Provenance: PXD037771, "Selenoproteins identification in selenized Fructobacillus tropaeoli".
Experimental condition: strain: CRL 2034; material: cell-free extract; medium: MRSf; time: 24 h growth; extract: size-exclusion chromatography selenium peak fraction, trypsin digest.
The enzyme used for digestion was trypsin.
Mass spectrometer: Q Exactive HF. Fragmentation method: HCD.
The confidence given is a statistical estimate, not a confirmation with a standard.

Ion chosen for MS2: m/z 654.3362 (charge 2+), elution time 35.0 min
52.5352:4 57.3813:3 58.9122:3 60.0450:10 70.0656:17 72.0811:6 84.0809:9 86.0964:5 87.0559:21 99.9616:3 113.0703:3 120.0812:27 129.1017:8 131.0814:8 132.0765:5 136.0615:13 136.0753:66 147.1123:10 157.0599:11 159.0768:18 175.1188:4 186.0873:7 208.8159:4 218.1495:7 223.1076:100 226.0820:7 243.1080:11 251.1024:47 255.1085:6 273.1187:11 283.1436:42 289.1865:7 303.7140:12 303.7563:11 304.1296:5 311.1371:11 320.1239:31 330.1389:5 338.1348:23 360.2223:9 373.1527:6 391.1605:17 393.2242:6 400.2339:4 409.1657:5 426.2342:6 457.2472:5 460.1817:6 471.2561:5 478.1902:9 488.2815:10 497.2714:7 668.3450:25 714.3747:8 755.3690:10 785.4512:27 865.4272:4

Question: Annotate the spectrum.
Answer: a(2) at 223.11 | immonium Y at 136.08 | b(2) at 251.10 | b(3)-H2O at 320.12 | y(8) at 785.45 | b(3) at 338.13 | immonium N at 87.06 | internal SA at 159.08 | b(4)-H2O at 391.16 | immonium P at 70.07 | internal SAN at 273.12 | a(1) at 60.05 | y(1) at 147.11 | y(5) at 488.28 | immonium K-NH3 at 84.08 | y(4) at 360.22 | internal SA-CO at 131.08 | y(1)-H2O at 129.10 | internal PTVQA at 497.27 | y(2) at 218.15 | internal AN at 186.09 | y(3) at 289.19 | internal PTVQ at 426.23 | y(8)++ at 393.22 | immonium V at 72.08 | internal SAN-H2O at 255.11 | y(5)-NH3 at 471.26 | b(4) at 409.17

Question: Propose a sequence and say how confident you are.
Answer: SYSANPTVQAAAK
Match probability: 0.99